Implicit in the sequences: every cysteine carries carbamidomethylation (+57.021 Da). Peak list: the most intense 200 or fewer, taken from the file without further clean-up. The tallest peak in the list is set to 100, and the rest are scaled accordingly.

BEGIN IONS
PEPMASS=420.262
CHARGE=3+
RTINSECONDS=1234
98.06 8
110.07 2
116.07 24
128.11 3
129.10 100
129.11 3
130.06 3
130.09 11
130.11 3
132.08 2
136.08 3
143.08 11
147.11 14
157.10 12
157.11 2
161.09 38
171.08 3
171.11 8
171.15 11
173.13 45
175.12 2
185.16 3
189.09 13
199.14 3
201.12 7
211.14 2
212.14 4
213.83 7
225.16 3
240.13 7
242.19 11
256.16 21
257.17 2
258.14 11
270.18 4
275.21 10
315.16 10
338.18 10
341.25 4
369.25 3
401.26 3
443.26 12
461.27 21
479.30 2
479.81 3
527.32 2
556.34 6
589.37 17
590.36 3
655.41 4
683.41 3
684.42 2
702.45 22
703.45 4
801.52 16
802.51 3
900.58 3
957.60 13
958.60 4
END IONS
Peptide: TSIGVVLKGEKK (almost certain)
Modifications: none | Calculated mass: 1257.7656 Da | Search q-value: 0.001 | Order not shown by the fragments: T1-S2, G9-E10
Peaks accounted for:
| m/z | ion |
|---|---|
| 147.11 | y1 |
| 275.21 | y2 |
| 461.27 | y4 |
| 589.37 | y5 |
| 702.45 | y6 |
| 801.52 | y7 |
| 401.26 | y7++ |
| 900.58 | y8 |
| 957.60 | y9 |
| 479.30 | y9++ |
| 189.09 | b2 |
| 129.10 | y1-H2O |
| 130.09 | y1-NH3 |
| 443.26 | y4-H2O |
| 171.08 | b2-H2O |
| 161.09 | a2 |
| 240.13 | int SIG-H2O |
| 256.16 | int GVV |
| 258.14 | int SIG |
| 270.18 | int IGV |
| 315.16 | int KGE |
| 341.25 | int VLK |
| 257.17 | int GVV M+1 |
| 479.81 | y9++ M+1 |
| 590.36 | y5 M+1 |
| 703.45 | y6 M+1 |
| 958.60 | y9 M+1 |

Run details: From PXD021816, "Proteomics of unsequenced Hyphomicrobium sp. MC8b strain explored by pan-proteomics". The material is from Hyphomicrobium sp. MC8b. Proteolysis was carried out with trypsin. Which instrument? Q Exactive HF.